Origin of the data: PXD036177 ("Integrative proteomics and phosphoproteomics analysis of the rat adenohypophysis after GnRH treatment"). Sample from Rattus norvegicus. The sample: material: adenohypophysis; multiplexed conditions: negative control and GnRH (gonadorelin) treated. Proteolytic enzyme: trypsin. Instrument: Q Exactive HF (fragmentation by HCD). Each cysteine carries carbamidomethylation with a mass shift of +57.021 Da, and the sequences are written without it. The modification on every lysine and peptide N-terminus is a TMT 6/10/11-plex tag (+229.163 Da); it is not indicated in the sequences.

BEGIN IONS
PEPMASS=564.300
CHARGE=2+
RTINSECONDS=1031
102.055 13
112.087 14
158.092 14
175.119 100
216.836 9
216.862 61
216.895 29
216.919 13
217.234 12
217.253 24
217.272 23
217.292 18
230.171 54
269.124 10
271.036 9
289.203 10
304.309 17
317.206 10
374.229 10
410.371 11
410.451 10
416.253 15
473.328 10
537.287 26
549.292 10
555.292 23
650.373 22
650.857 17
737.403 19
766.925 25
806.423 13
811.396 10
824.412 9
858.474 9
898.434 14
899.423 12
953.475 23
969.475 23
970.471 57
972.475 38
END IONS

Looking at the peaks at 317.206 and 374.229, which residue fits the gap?
The difference is 57.023, which corresponds to glycine (G), residue mass 57.021.

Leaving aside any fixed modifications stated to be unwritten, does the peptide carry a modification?
No, none to report.

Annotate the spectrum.
175.119 y1 | 811.396 y7 | 317.206 b1 | 374.229 b2 | 537.287 b3 | 650.373 b4 | 737.403 b5 | 953.475 b7 | 158.092 y1-NH3 | 806.423 b6-H2O | 289.203 a1 | 555.292 prec-H2O 2+ | 102.055 imm E | 112.087 imm R-NH3 | 230.171 tag ion

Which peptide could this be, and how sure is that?
- SGYLSSER | confident, 99%

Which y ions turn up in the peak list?
y1 and y7.

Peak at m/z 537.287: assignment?
Ion: b3. m/z: 537.287. Corresponds to the first 3 residues (SGY), charge 1+.